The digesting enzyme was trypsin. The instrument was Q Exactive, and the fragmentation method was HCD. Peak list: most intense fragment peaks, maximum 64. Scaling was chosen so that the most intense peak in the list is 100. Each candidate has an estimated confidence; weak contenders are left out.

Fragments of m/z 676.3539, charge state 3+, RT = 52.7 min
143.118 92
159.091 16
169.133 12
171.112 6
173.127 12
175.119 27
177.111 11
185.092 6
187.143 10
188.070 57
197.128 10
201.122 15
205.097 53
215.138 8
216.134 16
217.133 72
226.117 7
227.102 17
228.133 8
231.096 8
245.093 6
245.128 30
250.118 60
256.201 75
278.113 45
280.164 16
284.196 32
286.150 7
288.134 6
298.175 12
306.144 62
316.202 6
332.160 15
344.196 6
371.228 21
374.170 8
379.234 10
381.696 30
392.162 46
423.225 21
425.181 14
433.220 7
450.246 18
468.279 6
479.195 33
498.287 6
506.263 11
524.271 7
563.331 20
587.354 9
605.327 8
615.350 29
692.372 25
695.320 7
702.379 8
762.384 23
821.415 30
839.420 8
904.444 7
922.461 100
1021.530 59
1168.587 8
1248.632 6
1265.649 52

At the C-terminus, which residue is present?
Arginine, R.

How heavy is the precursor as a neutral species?
2026.040 Da, calculated as (m/z − 1.00728) × 3.

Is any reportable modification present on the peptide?
Yes, this peptide carries carbamidomethylation on the N-terminus and oxidation on M6.

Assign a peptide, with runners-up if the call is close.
{"(+57.02)-LLSPFM(+15.99)PFVTEELFQR": "85%"}

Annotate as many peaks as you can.
175.12 [y1], 450.25 [y3], 563.33 [y4], 692.37 [y5], 821.42 [y6], 922.46 [y7], 1021.53 [y8], 1168.59 [y9], 1265.65 [y10], 171.11 [b1], 284.20 [b2], 371.23 [b3], 468.28 [b4], 615.35 [b5], 762.38 [b6], 286.15 [y2-NH3], 433.22 [y3-NH3], 904.44 [y7-H2O], 1248.63 [y10-NH3], 143.12 [a1], 256.20 [a2], 587.35 [a5], 173.13 [internal LS-CO], 185.09 [internal SP], 201.12 [internal LS], 217.13 [internal PF-CO], 231.10 [internal TE], 245.09 [internal M(+15.99)P], 245.13 [internal PF], 280.16 [internal LSP-H2O], 298.18 [internal LSP], 332.16 [internal SPF], 344.20 [internal PFV], 392.16 [internal PFM(+15.99)], 479.20 [internal SPFM(+15.99)]

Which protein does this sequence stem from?
Valine--tRNA ligase (VARS1, P26640), residues 1059 to 1074.

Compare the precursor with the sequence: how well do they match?
m/z calculated: 676.3484. Resulting error: +8.1 ppm.

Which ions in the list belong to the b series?
b1, b2, b3, b4, b5 and b6.